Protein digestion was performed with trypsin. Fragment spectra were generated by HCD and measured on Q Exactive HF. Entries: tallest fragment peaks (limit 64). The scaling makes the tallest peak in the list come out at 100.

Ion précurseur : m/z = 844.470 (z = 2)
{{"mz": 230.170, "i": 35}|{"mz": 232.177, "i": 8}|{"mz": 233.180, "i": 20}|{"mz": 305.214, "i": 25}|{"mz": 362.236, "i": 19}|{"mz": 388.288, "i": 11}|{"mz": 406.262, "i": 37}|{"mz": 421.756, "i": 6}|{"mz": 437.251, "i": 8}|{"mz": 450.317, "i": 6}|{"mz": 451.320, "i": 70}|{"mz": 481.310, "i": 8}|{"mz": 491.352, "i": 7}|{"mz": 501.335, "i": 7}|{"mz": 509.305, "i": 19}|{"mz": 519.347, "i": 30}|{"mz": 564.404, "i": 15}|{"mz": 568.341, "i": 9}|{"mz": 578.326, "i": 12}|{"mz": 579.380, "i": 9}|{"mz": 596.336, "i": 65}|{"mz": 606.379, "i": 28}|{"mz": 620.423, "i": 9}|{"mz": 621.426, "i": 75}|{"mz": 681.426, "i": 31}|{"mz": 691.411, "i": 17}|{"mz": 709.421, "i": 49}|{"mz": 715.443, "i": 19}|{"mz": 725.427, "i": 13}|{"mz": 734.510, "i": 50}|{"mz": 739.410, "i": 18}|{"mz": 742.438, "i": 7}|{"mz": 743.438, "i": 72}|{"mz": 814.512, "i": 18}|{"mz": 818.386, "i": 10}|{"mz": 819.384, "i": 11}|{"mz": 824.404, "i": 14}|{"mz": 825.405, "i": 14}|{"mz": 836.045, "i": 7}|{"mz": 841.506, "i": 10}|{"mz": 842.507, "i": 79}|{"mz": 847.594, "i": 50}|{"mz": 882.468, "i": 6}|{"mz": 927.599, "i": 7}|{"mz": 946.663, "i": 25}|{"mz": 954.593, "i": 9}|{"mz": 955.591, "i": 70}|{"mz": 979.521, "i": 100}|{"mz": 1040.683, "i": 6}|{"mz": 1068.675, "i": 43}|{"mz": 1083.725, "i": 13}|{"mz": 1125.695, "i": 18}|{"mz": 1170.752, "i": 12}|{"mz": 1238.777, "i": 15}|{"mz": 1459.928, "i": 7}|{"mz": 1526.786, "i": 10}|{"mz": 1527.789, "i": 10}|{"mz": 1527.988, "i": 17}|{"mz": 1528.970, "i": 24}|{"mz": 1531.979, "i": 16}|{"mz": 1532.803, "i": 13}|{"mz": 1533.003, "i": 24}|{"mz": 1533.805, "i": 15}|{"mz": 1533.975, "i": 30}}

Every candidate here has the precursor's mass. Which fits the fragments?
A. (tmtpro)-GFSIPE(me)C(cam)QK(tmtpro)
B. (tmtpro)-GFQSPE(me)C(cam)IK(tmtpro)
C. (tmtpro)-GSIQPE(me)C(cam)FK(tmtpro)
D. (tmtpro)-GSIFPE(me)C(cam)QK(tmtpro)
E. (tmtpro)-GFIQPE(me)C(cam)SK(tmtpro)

Option A.

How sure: fairly confident, 90%
Labelled peaks:
- 979.521: y5
- 451.320: y1
- 596.336: b3
- 709.421: b4
- 681.426: a4
- 305.214: intact tag
- 509.305: b2
- 362.236: b1
- 739.410: y3
- 691.411: b4-H2O
- 578.326: b3-H2O
- 568.341: a3
- 579.380: y2
- 481.310: a2
- 882.468: y4